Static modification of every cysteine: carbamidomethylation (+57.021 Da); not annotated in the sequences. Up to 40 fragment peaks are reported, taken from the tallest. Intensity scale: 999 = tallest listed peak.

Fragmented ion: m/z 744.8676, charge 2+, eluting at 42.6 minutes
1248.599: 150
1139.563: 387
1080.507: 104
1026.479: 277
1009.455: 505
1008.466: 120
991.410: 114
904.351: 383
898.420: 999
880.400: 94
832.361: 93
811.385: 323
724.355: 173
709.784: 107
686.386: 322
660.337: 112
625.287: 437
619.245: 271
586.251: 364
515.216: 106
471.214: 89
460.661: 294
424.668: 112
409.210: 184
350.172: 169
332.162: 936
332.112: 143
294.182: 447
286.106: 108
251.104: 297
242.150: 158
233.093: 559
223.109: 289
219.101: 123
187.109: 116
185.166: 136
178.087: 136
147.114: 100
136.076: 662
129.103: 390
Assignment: YSVLQSSVSEDFK 0.99
Modifications: none
Molecular formula: C66H101N15O24
Calculated mass: 1487.7144 Da
Error: +4.2 ppm
Explained intensity: 71%
Cleavages seen: 10 of 12
Protein: Neuropilin-1 (NRP1, O14786)
Residues: 262-274
Protein's organism: Homo sapiens
Residues the ladder does not order: Y1-S2, S9-E10
Ions assigned: y8 = 898.420; b3-H2O = 332.162; imm. Y = 136.076; b2-H2O = 233.093; y9-NH3 = 1009.455; y2 = 294.182; y5 = 625.287; y1-H2O = 129.103; y10 = 1139.563; y7 = 811.385; b2 = 251.104; a2 = 223.109; y9 = 1026.479; y3 = 409.210; y6 = 724.355; b3 = 350.172; int(LQ) = 242.150; int(SED) = 332.112; y9-H2O = 1008.466; int(SV) = 187.109; b6-H2O = 660.337; y1 = 147.114

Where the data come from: The specimen is from Homo sapiens. The technique used to fragment the peptides was HCD.